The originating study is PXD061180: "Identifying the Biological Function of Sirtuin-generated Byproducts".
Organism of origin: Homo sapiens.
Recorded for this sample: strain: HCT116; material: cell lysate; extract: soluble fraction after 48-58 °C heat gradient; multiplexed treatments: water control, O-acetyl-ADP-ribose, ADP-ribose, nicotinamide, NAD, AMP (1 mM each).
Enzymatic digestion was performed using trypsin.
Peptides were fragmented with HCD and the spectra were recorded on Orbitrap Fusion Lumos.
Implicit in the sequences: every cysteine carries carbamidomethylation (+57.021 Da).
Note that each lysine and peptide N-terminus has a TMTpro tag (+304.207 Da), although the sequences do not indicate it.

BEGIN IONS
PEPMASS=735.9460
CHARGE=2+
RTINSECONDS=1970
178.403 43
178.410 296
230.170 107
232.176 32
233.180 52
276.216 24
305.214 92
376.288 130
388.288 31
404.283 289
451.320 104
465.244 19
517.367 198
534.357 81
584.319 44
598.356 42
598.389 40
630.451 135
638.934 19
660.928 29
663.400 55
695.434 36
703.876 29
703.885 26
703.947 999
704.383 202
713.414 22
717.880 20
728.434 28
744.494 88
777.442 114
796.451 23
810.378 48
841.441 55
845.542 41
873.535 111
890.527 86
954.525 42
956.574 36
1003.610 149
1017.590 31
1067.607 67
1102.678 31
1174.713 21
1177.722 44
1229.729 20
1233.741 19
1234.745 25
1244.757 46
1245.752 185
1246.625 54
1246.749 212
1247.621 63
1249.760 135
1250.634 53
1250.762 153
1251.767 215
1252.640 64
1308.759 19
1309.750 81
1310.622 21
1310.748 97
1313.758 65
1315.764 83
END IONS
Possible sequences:
  VLLNEM(+15.99)K [very high]
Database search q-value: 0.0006
Source protein: AMP deaminase 2 (AMPD2, Q01433)
Residues: 336-342
Measured neutral mass: 1469.877 Da
Order not shown by the fragments: none
Identified fragments: whole tag = 305.214; a1 = 376.288; b1 = 404.283; y1 = 451.320; b2 = 517.367; y2-CH4SO = 534.357; y2 = 598.356; b3 = 630.451; y3-CH4SO = 663.400; parent-CH4SO^2 = 703.947; b4 = 744.494; y4-CH4SO = 777.442; y4 = 841.441; a5 = 845.542; b5 = 873.535; y5-CH4SO = 890.527; y5 = 954.525; b6-CH4SO = 956.574; y6-CH4SO = 1003.610; y6 = 1067.607